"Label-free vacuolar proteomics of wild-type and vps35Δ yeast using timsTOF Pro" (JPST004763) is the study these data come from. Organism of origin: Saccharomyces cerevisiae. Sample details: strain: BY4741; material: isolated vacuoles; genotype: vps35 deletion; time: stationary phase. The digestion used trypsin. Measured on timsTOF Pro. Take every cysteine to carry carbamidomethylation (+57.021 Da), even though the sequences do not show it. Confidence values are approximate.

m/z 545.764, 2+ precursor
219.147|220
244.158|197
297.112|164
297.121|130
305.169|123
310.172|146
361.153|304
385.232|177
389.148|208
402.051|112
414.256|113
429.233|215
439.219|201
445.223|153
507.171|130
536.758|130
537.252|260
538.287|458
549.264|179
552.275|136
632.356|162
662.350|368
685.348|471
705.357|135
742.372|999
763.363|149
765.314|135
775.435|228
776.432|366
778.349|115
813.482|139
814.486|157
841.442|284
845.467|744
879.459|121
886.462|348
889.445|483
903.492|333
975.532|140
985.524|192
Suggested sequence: SNFGFVEYK
Posterior probability: 0.99
Modified residues: none | Matched intensity: 36% | Bonds covered: 6 of 8 | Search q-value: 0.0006 | Protein: Tryptophan permease (TAT2, P38967) | Position in protein: 21-29 | Organism: Saccharomyces cerevisiae | Order not shown by the fragments: S1-N2, Y8-K9
Labelled peaks:
219.147|220 "unassigned"
244.158|197 "unassigned"
297.112|164 "unassigned"
297.121|130 "unassigned"
305.169|123 "unassigned"
310.172|146 "y2"
361.153|304 "unassigned"
385.232|177 "unassigned"
389.148|208 "b4-NH3"
402.051|112 "unassigned"
414.256|113 "unassigned"
429.233|215 "unassigned"
439.219|201 "y3"
445.223|153 "y7^2"
507.171|130 "unassigned"
536.758|130 "p-H2O^2"
537.252|260 "p-NH3^2"
538.287|458 "y4"
549.264|179 "unassigned"
552.275|136 "unassigned"
632.356|162 "unassigned"
662.350|368 "unassigned"
685.348|471 "y5"
705.357|135 "unassigned"
742.372|999 "y6"
763.363|149 "unassigned"
765.314|135 "unassigned"
775.435|228 "unassigned"
776.432|366 "unassigned"
778.349|115 "unassigned"
813.482|139 "unassigned"
814.486|157 "unassigned"
841.442|284 "unassigned"
845.467|744 "unassigned"
879.459|121 "unassigned"
886.462|348 "unassigned"
889.445|483 "y7"
903.492|333 "unassigned"
975.532|140 "unassigned"
985.524|192 "unassigned"
Probable co-eluting peptide: NAQLLESWK, charge 2, m/z 544.79; its peaks: y4 549.26, y5 662.35, y6 775.44, y7 903.49